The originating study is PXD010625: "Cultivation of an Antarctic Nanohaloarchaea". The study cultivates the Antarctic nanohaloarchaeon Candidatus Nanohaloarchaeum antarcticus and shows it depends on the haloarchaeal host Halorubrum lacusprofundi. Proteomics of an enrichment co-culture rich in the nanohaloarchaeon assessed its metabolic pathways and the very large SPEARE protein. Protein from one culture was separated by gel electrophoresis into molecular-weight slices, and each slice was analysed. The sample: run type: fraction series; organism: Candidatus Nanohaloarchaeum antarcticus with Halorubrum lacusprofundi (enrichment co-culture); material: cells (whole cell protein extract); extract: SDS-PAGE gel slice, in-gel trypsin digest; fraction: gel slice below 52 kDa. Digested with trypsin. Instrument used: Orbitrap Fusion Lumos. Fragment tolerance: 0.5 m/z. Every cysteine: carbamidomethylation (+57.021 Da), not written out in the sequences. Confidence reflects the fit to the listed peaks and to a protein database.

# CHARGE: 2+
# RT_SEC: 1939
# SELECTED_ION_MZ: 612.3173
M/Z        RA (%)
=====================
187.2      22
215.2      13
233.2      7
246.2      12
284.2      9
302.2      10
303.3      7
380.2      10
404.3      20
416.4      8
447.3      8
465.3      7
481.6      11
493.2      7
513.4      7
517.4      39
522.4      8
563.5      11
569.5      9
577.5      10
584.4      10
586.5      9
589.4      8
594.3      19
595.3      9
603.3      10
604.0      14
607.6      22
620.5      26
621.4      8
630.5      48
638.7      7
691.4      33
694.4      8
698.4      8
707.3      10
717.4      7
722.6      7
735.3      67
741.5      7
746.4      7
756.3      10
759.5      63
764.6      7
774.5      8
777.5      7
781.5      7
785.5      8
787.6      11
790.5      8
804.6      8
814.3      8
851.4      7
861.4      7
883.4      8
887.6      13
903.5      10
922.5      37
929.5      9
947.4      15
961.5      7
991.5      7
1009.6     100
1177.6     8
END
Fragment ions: 303.3: y3, 404.3: y4, 517.4: y5, 630.5: y6, 759.5: y7, 380.2: y7 2+, 922.5: y8, 1009.6: y9, 215.2: b2, 302.2: b3, 465.3: b4, 594.3: b5, 707.3: b6, 741.5: y7-H2O, 991.5: y9-H2O, 284.2: b3-H2O, 447.3: b4-H2O, 903.5: b8-H2O, 187.2: a2, 603.3: precursor-H2O 2+, 595.3: b5 isotope
Peptide matches:
- DVSYEIITAGR (99%)
Modified residues: none | Elemental formula: C53H86N14O19 | Calculated mass: 1222.6194 Da | Measured neutral mass: 1222.620 Da